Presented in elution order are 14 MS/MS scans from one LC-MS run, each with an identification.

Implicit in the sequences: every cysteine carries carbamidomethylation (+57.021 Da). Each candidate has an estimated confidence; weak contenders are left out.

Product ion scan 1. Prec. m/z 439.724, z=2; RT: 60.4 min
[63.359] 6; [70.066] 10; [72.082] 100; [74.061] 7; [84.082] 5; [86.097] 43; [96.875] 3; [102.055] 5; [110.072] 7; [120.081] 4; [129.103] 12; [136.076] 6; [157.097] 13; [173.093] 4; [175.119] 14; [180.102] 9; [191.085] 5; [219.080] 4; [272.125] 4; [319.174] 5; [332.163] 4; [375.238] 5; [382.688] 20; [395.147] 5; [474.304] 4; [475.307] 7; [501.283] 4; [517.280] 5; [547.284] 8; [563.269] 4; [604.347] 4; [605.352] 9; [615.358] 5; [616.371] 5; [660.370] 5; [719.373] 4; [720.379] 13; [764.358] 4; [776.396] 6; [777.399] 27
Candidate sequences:
  M[Oxidation]AIIDSGR	0.99
Theoretical neutral mass: 877.4328 Da | Share of listed intensity explained: 21% | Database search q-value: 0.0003 | Measured neutral mass: 877.433 Da
Assignments: 86.097 [imm. L/I], 175.119 [y1], 191.085 [a2], 219.080 [b2], 319.174 [y3], 332.163 [b3], 547.284 [y5], 660.370 [y6]

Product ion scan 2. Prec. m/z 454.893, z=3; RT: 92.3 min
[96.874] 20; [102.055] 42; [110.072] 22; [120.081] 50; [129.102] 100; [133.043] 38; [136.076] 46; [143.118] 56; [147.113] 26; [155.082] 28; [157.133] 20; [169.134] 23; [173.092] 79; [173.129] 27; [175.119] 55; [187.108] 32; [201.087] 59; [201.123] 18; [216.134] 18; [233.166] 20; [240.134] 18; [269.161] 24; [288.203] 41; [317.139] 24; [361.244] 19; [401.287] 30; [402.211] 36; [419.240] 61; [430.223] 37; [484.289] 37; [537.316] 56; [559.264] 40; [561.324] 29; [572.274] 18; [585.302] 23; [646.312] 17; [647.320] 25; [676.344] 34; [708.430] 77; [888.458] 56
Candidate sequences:
  RCLEQDCLLR	0.99
Theoretical neutral mass: 1361.6544 Da | Share of listed intensity explained: 23% | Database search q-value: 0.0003 | Measured neutral mass: 1361.657 Da
Assignments: 102.055 [imm. E], 133.043 [imm. C(cam)], 175.119 [y1], 288.203 [y2], 317.139 [b2], 401.287 [y3], 430.223 [b3], 559.264 [b4], 676.344 [y5]

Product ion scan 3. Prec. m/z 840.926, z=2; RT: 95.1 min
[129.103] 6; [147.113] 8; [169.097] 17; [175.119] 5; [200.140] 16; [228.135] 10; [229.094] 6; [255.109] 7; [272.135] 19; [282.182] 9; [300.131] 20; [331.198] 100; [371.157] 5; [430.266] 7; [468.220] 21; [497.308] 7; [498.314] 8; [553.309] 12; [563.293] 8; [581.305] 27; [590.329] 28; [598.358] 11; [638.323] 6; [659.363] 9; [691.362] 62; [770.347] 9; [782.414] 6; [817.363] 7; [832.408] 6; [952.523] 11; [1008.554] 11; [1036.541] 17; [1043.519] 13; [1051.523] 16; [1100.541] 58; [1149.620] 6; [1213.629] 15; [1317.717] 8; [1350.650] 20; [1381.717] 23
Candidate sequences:
  GGGGAPAIGGGSPM[Oxidation]PAVPSK	0.90
Theoretical neutral mass: 1679.8301 Da | Share of listed intensity explained: 79% | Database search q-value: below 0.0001 | Measured neutral mass: 1679.837 Da
Assignments: 129.103 [y1-H2O], 147.113 [y1], 169.097 [int(AP)], 228.135 [int(IGG)], 229.094 [b4], 272.135 [a5], 282.182 [int(PAI)], 300.131 [b5], 331.198 [y3], 430.266 [y4], 468.220 [b7], 553.309 [a8], 563.293 [b8-H2O], 581.305 [b8], 598.358 [y6], 638.323 [b9], 659.363 [y15-CH4SO++], 691.362 [y15++], 832.408 [precursor-NH3++], 1036.541 [y12-CH4SO], 1043.519 [y11], 1100.541 [y12], 1149.620 [y13-CH4SO], 1213.629 [y13], 1317.717 [y15-CH4SO], 1350.650 [b17], 1381.717 [y15]

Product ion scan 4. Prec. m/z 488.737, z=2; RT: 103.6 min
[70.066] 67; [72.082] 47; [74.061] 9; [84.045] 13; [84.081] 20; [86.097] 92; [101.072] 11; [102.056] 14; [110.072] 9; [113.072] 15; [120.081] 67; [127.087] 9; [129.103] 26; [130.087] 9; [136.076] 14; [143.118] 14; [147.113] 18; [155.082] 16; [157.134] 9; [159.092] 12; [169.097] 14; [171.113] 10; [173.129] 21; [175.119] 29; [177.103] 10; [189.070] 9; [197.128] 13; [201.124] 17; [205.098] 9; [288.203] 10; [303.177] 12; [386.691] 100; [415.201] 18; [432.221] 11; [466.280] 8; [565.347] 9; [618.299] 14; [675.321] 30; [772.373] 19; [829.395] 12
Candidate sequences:
  FGPGWEQR	0.99
Theoretical neutral mass: 975.4563 Da | Share of listed intensity explained: 55% | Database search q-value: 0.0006 | Measured neutral mass: 975.459 Da
Assignments: 70.066 [imm. P], 84.045 [imm. E-H2O], 101.072 [imm. Q], 102.056 [imm. E], 120.081 [imm. F], 127.087 [int(GP-CO)], 155.082 [int(GP)], 159.092 [imm. W], 175.119 [y1], 177.103 [a2], 205.098 [b2], 303.177 [y2], 386.691 [y6++], 415.201 [y7++], 432.221 [y3], 618.299 [y4], 675.321 [y5], 772.373 [y6], 829.395 [y7]

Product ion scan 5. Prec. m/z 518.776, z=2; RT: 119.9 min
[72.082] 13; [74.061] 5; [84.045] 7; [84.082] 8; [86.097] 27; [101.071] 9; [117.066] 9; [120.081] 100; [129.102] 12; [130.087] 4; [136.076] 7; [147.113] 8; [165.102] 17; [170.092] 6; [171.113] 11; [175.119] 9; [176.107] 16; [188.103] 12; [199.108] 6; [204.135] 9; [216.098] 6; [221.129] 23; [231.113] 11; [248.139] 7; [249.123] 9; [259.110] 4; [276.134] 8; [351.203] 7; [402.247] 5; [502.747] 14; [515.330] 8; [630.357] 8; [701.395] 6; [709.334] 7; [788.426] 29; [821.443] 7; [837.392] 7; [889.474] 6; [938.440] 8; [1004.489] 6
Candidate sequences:
  FTSADILNR	0.99
Theoretical neutral mass: 1035.5349 Da | Share of listed intensity explained: 53% | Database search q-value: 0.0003 | Measured neutral mass: 1035.537 Da
Assignments: 74.061 [imm. T], 86.097 [imm. L/I], 120.081 [imm. F], 175.119 [y1], 221.129 [a2], 231.113 [b2-H2O], 249.123 [b2], 351.203 [y6++], 402.247 [y3], 515.330 [y4], 630.357 [y5], 701.395 [y6], 788.426 [y7], 889.474 [y8]

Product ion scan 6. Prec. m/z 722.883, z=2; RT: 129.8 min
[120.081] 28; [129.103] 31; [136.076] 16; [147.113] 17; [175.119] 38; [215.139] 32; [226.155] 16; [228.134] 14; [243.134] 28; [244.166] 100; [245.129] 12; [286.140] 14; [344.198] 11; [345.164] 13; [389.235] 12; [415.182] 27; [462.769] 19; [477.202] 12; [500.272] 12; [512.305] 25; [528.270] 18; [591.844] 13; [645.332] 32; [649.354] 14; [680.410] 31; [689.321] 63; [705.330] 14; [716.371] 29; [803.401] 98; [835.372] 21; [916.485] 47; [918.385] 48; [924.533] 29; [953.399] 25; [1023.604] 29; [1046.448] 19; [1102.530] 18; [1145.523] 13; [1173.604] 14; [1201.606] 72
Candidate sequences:
  FDGFRPDPVAVPK	0.95
Theoretical neutral mass: 1443.7510 Da | Share of listed intensity explained: 31% | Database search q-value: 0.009 | Measured neutral mass: 1443.751 Da
Assignments: 120.081 [imm. F], 129.103 [y1-H2O], 147.113 [y1], 226.155 [y2-H2O], 244.166 [y2], 591.844 [y11++], 649.354 [y12++], 835.372 [b7], 1102.530 [b10], 1173.604 [a11], 1201.606 [b11]
Another precursor seems to contribute: LEGDLLSAGQEGVR/2 at m/z 722.38, with 175.119 [y1], 243.134 [b2], 415.182 [b4], 528.270 [b5], 645.332 [y6], 716.371 [y7], 803.401 [y8], 916.485 [y9]

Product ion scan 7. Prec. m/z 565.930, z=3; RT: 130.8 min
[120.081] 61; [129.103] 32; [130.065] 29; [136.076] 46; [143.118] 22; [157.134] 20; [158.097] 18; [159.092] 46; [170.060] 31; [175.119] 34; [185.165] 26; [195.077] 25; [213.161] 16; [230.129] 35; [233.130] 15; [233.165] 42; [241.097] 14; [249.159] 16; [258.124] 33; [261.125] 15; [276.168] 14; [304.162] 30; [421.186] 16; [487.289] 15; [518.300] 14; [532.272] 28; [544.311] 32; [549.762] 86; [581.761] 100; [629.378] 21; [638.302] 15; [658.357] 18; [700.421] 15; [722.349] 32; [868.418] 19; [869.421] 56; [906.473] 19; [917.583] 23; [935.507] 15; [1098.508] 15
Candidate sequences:
  WAYLPYAM[Oxidation]HM[Oxidation]AGPR	0.90
Theoretical neutral mass: 1694.7698 Da | Share of listed intensity explained: 37% | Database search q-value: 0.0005 | Measured neutral mass: 1694.768 Da
Assignments: 136.076 [imm. Y], 159.092 [imm. W], 175.119 [y1], 230.129 [a2], 258.124 [b2], 421.186 [b3], 549.762 [y10-CH4SO++], 581.761 [y10++], 638.302 [y11++], 1098.508 [y10-CH4SO]

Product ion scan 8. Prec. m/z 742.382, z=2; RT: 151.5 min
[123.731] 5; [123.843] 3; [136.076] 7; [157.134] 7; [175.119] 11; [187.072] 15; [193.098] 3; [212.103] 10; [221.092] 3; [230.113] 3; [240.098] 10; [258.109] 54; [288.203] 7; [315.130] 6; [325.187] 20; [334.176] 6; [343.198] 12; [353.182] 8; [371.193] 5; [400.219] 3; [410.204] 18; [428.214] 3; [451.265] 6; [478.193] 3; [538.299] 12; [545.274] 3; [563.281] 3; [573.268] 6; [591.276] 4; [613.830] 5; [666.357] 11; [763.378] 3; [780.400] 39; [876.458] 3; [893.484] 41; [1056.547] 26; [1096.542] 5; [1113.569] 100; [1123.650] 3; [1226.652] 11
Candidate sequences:
  EGAIGYLNQSYIR	0.99
Theoretical neutral mass: 1482.7467 Da | Share of listed intensity explained: 88% | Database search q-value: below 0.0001 | Measured neutral mass: 1482.749 Da
Assignments: 136.076 [imm. Y], 175.119 [y1], 187.072 [b2], 193.098 [int(GY-CO)], 221.092 [int(GY)], 230.113 [a3], 240.098 [b3-H2O], 258.109 [b3], 288.203 [y2], 334.176 [int(IGY)], 343.198 [a4], 353.182 [b4-H2O], 371.193 [b4], 400.219 [a5], 410.204 [b5-H2O], 428.214 [b5], 451.265 [y3], 538.299 [y4], 563.281 [a6], 573.268 [b6-H2O], 591.276 [b6], 613.830 [y10++], 666.357 [y5], 763.378 [y6-NH3], 780.400 [y6], 876.458 [y7-NH3], 893.484 [y7], 1056.547 [y8], 1096.542 [y9-NH3], 1113.569 [y9], 1226.652 [y10]

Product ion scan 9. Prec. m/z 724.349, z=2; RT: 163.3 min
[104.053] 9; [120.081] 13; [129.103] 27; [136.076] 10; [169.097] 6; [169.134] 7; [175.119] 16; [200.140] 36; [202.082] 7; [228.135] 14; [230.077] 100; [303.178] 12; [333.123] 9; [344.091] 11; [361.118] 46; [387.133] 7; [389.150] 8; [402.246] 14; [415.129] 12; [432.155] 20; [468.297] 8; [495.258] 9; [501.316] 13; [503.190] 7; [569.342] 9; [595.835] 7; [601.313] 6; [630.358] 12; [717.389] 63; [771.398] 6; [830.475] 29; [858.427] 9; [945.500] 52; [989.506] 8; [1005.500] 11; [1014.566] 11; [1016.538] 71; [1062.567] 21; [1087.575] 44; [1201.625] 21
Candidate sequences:
  DNMAADISEVVQR	0.99
Theoretical neutral mass: 1446.6773 Da | Share of listed intensity explained: 76% | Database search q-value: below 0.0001 | Measured neutral mass: 1446.683 Da
Assignments: 104.053 [imm. M], 175.119 [y1], 200.140 [int(VQ-CO)], 202.082 [a2], 228.135 [int(VQ)], 230.077 [b2], 303.178 [y2], 333.123 [a3], 344.091 [b3-NH3], 361.118 [b3], 389.150 [int(MAAD)], 402.246 [y3], 415.129 [b4-NH3], 432.155 [b4], 501.316 [y4], 503.190 [b5], 630.358 [y5], 717.389 [y6], 830.475 [y7], 945.500 [y8], 1016.538 [y9], 1087.575 [y10]

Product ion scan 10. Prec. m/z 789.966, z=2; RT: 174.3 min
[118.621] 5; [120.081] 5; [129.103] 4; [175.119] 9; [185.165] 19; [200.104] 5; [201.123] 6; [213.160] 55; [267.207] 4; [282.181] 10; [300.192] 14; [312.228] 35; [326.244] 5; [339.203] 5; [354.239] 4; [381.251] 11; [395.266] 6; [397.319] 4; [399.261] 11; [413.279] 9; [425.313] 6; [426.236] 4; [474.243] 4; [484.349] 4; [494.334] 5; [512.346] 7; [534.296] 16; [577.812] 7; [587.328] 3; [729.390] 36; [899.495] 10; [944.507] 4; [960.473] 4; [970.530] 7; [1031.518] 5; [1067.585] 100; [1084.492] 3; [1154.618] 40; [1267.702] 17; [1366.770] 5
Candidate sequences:
  VLVLSPAGLPAGTLDR	0.99
Theoretical neutral mass: 1577.9141 Da | Share of listed intensity explained: 84% | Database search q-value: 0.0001 | Measured neutral mass: 1577.917 Da
Assignments: 175.119 [y1], 185.165 [a2], 201.123 [int(LS)], 213.160 [b2], 282.181 [int(LPA)], 300.192 [int(VLS)], 312.228 [b3], 326.244 [int(LVL)], 339.203 [int(PAGL)], 397.319 [a4], 413.279 [int(LVLS)], 425.313 [b4], 484.349 [a5], 494.334 [b5-H2O], 512.346 [b5], 534.296 [y11++], 577.812 [y12++], 729.390 [y7], 899.495 [y9], 970.530 [y10], 1067.585 [y11], 1154.618 [y12], 1267.702 [y13], 1366.770 [y14]

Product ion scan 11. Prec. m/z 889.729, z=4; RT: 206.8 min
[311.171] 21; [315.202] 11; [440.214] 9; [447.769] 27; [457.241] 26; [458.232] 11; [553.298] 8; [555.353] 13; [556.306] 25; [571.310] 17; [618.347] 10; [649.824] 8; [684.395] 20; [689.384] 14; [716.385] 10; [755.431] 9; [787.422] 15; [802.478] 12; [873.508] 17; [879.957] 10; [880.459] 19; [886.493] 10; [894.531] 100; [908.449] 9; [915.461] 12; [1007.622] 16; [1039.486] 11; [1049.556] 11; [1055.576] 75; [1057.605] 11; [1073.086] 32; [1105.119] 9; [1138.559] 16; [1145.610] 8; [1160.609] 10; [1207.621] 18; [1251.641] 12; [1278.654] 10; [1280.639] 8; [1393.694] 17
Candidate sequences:
  TGLDALIACPANTLPAQKPEAEGMVIPIEPTPLK	0.90
Theoretical neutral mass: 3554.8728 Da | Share of listed intensity explained: 39% | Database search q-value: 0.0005 | Measured neutral mass: 3554.887 Da
Assignments: 440.214 [b5-H2O], 447.769 [y8++], 553.298 [b6-H2O], 555.353 [y5], 571.310 [b6], 684.395 [b7], 755.431 [b8], 894.531 [y8], 915.461 [b9], 1007.622 [y9], 1073.086 [y20++], 1280.639 [b13-H2O]

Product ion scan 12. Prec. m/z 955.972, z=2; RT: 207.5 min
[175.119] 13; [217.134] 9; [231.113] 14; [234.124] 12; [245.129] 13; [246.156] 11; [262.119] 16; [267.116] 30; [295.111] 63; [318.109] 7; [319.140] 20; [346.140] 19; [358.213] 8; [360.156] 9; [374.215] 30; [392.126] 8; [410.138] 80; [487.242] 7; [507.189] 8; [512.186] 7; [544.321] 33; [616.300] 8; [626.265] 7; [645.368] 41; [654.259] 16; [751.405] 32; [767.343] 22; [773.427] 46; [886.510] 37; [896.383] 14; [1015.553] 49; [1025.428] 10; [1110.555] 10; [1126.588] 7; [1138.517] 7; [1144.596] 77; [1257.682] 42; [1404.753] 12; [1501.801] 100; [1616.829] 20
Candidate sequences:
  M[Oxidation]FDPFLEELQTGIQAR	0.99
Theoretical neutral mass: 1909.9244 Da | Share of listed intensity explained: 92% | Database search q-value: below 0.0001 | Measured neutral mass: 1909.929 Da
Assignments: 175.119 [y1], 217.134 [int(PF-CO)], 231.113 [b2-CH4SO], 245.129 [int(PF)], 246.156 [y2], 267.116 [a2], 295.111 [b2], 346.140 [b3-CH4SO], 358.213 [int(PFL)], 360.156 [int(FDP)], 374.215 [y3], 392.126 [b3-H2O], 410.138 [b3], 507.189 [b4], 544.321 [y5], 616.300 [int(PFLEE)], 626.265 [a5], 645.368 [y6], 654.259 [b5], 751.405 [y13++], 767.343 [b6], 773.427 [y7], 886.510 [y8], 896.383 [b7], 1015.553 [y9], 1025.428 [b8], 1126.588 [y10-H2O], 1138.517 [b9], 1144.596 [y10], 1257.682 [y11], 1404.753 [y12], 1501.801 [y13], 1616.829 [y14]

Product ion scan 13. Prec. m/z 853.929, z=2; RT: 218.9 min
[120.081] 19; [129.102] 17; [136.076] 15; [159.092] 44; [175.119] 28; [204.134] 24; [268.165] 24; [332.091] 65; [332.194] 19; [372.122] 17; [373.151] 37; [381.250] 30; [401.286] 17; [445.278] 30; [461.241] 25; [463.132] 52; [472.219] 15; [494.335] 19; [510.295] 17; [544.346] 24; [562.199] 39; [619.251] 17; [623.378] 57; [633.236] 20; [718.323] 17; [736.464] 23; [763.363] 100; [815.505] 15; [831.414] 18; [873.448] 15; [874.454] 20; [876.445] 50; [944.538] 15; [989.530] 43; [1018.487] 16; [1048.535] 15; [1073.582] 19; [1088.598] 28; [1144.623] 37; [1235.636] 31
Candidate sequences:
  ADWVM[Oxidation]VLLPDEFQK	0.90
Theoretical neutral mass: 1705.8385 Da | Share of listed intensity explained: 39% | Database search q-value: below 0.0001 | Measured neutral mass: 1705.843 Da
Assignments: 120.081 [imm. F], 129.102 [y1-H2O], 159.092 [imm. W], 373.151 [b3], 472.219 [b4], 619.251 [b5], 718.323 [b6], 763.363 [y6], 831.414 [b7], 876.445 [y7], 989.530 [y8], 1088.598 [y9], 1235.636 [y10]

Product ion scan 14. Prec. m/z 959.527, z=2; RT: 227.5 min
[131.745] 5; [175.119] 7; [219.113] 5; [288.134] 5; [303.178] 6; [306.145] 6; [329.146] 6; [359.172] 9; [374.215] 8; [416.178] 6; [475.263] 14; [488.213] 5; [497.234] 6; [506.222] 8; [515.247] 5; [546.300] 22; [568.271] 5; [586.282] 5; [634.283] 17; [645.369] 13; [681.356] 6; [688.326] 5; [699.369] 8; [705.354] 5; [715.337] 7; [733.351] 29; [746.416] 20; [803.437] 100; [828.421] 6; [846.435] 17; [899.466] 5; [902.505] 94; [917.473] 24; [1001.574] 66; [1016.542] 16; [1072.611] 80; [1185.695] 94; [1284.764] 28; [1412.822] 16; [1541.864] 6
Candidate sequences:
  AFSAEQVLAVVGTVATAQR	0.99
Theoretical neutral mass: 1917.0320 Da | Share of listed intensity explained: 94% | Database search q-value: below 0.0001 | Measured neutral mass: 1917.039 Da
Assignments: 175.119 [y1], 219.113 [b2], 288.134 [b3-H2O], 303.178 [y2], 306.145 [b3], 329.146 [int(AEQ)], 359.172 [b4-H2O], 374.215 [y3], 416.178 [int(SAEQ)], 475.263 [y4], 488.213 [b5-H2O], 506.222 [b5], 546.300 [y5], 634.283 [b6], 645.369 [y6], 705.354 [a7], 715.337 [b7-H2O], 733.351 [b7], 746.416 [y7], 803.437 [y8], 828.421 [b8-H2O], 846.435 [b8], 899.466 [b9-H2O], 902.505 [y9], 917.473 [b9], 1001.574 [y10], 1016.542 [b10], 1072.611 [y11], 1185.695 [y12], 1284.764 [y13], 1412.822 [y14], 1541.864 [y15]

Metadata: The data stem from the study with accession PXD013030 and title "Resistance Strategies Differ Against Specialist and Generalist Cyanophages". Sample conditions: organism: Synechococcus; treatment: cyanophage infection. Digestion protease: trypsin. MS/MS on Q Exactive, fragmentation by HCD.